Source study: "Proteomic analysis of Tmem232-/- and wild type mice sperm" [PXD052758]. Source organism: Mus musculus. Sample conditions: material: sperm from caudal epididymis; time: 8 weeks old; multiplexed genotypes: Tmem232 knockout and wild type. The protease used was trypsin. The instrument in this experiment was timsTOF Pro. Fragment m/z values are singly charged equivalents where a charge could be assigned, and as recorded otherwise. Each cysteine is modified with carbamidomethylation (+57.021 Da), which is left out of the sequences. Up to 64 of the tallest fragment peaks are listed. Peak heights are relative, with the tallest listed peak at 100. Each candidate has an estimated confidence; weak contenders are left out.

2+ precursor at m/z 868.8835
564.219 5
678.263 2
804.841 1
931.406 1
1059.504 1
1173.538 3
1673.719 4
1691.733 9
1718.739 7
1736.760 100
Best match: RPGSCFPEKNPCCK [60%]; or something else [40%]
Neutral mass: 1735.752 Da
Interpreted peaks:
564.219 5 y4
678.263 2 y5
804.841 1 ?
931.406 1 b8
1059.504 1 b9
1173.538 3 b10
1673.719 4 ?
1691.733 9 ?
1718.739 7 ?
1736.760 100 p